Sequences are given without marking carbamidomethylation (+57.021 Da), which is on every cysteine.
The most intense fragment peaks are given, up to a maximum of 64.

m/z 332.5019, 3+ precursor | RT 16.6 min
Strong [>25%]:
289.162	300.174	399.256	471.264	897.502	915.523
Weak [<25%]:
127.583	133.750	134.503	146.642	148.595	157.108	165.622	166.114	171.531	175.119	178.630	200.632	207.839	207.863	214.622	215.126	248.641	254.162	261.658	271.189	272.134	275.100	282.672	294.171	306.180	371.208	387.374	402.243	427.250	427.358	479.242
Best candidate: RRNS[+79.9663]INR
Estimated probability: 99%
Modifications: phosphorylation on S4 | Formula: C35H67N18O14P | Calculated monoisotopic mass: 994.4822 Da | Precursor error: +1.7 ppm | Explained intensity: 37% | Bond coverage: 5 of 6 | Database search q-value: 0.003
Fragment assignments:
- y1, 175.119
- y2, 289.162
- y3, 402.243
- b2++, 157.108
- b3, 427.250
- y2-NH3, 272.134
- y4-H3PO4, 471.264
- y6-H3PO4++, 371.208
- b2-NH3++, 148.595
- b4-H3PO4++, 248.641
- a3, 399.256

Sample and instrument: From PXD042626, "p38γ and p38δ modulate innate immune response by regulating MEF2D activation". Source organism: Mus musculus. The study asks which substrates the alternative p38 kinases p38γ and p38δ phosphorylate in LPS-stimulated macrophages, using mice expressing kinase-inactive p38γ and lacking p38δ (KIKO), double knockout mice and wild type. Peritoneal macrophages, unstimulated or LPS-stimulated, were compared by phosphoproteomics in triplicate. Protease for the digest: trypsin. These spectra were measured on Q Exactive HF.